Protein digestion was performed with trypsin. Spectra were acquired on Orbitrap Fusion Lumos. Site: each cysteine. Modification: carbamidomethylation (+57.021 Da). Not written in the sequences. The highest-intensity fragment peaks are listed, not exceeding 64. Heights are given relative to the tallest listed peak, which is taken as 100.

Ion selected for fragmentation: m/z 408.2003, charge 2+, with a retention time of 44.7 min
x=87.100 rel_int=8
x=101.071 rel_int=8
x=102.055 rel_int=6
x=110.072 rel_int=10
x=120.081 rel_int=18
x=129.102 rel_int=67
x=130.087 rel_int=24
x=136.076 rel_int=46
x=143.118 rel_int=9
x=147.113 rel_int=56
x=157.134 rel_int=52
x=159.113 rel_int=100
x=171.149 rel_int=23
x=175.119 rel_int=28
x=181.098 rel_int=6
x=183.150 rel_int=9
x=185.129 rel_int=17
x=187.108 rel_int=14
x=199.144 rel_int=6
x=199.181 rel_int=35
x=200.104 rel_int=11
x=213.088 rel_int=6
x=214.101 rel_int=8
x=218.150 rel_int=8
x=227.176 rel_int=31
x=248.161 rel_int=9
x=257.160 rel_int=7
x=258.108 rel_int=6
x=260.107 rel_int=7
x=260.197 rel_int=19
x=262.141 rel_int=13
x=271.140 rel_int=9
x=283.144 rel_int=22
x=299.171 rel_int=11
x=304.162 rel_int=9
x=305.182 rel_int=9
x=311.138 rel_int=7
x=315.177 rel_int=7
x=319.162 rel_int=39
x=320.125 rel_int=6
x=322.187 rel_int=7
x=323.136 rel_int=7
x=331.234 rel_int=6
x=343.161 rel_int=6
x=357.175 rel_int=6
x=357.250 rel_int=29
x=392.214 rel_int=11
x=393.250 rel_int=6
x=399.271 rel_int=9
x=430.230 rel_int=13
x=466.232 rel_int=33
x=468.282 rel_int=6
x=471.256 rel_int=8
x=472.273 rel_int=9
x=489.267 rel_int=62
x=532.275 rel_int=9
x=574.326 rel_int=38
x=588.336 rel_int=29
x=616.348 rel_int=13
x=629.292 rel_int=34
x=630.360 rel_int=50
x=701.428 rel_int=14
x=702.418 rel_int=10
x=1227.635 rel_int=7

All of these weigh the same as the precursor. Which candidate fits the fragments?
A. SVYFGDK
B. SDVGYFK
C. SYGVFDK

Choice A (SVYFGDK).

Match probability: 98%
Marked peaks:
- 120.081: F immonium
- 129.102: y1-H2O
- 130.087: y1-NH3
- 136.076: Y immonium
- 147.113: y1
- 159.113: a2
- 187.108: b2
- 262.141: y2
- 319.162: y3
- 320.125: internal FGD
- 466.232: y4
- 629.292: y5